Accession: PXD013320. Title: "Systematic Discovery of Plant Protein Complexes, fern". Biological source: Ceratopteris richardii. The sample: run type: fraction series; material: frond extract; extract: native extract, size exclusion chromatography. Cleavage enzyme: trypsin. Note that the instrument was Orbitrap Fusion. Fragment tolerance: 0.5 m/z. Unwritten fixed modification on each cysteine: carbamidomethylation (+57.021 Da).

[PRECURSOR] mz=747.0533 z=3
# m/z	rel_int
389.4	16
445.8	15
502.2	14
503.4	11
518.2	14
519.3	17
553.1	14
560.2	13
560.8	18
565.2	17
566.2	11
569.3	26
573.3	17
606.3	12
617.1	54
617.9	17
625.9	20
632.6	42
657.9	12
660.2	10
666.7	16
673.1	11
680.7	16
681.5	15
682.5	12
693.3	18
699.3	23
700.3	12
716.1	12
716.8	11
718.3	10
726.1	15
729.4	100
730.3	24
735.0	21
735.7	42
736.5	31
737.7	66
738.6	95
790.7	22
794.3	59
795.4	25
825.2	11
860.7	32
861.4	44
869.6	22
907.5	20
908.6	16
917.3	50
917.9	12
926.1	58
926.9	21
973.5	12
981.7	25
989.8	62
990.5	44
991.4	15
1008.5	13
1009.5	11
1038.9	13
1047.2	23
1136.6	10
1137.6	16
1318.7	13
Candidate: HVNATNASIQTLQNSSALQNK
Posterior probability: 0.98
Modifications: none
Elemental formula: C92H155N31O34
Calculated mass: 2238.1353 Da
Precursor error: +1.2 ppm
Explained intensity: 29%
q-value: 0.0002
Taxon: Ceratopteris richardii
Order not fixed by the main ion series: H1-I9, Q10-T11, N14-S15, Q19-N20
Marked peaks: y3 at 389.4, y4 at 502.2, y5 at 573.3, y6 at 660.2, y8 at 861.4, y12++ at 666.7, b11 at 1137.6, b11++ at 569.3, b12++ at 625.9, b15++ at 790.7, b17++ at 869.6, b18++ at 926.1, b20++ at 1047.2, b12-H2O++ at 617.1, b17-H2O++ at 860.7, b19++ or y9 at 989.8